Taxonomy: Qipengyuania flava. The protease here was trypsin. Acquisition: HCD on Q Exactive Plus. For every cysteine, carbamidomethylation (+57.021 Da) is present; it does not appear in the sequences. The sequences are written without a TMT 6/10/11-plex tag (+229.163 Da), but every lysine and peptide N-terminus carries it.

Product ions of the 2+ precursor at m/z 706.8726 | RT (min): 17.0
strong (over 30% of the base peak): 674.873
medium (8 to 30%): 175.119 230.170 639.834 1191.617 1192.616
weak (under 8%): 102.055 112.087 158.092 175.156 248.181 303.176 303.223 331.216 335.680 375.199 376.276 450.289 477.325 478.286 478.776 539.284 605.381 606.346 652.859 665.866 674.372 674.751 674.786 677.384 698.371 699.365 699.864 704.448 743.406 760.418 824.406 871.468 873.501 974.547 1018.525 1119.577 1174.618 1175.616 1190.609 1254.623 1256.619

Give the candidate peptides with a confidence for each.
TFQAM(+15.99)LTAER 0.99

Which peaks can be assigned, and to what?
674.873 is precursor-64^2+ | 175.119 is y1 | 230.170 is intact tag | 331.216 is b1 | 677.384 is b4 | 1018.525 is y9-64 | 606.346 is b3 | 760.418 is b5-64 | 450.289 is a2 | 303.223 is a1 | 478.286 is b2 | 974.547 is b7-64 | 871.468 is y8-64 | 375.199 is y3 | 158.092 is y1-17 | 824.406 is b5 | 698.371 is precursor-17^2+ | 102.055 is imm E | 743.406 is y7-64 | 873.501 is b6-64 | 112.087 is imm R-17

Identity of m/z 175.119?
m/z 175.119 = y1; the last residue (R), charge 1+.

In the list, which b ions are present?
b1, b2, b3, b4 and b5.